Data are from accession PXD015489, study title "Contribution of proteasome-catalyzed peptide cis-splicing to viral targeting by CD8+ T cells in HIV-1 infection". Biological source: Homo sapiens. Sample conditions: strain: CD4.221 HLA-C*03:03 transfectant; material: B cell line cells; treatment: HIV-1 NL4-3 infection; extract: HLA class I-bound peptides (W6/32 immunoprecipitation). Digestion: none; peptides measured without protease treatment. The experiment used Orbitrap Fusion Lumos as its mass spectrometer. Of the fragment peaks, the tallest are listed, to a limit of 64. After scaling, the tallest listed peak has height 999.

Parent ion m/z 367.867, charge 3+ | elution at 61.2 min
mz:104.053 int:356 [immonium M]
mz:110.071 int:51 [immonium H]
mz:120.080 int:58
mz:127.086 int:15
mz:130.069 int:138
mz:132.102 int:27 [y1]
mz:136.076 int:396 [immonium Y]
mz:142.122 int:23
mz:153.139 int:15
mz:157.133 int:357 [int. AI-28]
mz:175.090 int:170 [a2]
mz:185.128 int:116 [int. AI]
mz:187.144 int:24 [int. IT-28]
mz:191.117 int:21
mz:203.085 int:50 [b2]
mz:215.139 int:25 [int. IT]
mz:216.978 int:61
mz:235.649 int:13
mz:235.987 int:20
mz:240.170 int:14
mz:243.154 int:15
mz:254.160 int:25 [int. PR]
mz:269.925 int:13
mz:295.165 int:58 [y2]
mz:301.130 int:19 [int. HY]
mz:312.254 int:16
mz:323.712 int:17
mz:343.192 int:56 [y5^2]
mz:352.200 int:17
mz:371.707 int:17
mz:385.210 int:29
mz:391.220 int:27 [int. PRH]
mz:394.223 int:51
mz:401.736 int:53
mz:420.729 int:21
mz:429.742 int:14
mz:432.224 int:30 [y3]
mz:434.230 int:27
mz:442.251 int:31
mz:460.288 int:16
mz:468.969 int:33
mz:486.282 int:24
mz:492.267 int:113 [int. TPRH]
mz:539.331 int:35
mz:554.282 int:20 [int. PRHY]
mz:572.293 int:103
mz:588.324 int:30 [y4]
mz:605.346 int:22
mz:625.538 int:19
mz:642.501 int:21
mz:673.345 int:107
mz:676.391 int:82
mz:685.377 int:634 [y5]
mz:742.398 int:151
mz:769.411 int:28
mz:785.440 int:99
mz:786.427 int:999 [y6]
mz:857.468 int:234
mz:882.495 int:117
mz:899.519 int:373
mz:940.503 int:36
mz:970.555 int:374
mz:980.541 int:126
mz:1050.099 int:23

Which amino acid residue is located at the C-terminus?
That is leucine or isoleucine (L/I).

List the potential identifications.
MAITPRHYL, high

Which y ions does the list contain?
y1, y2, y3, y4, y5 and y6.

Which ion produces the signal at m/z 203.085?
The ion b2 gives the peak at m/z 203.085; it corresponds to the first 2 residues (MA), charge 1+.

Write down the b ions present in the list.
b2.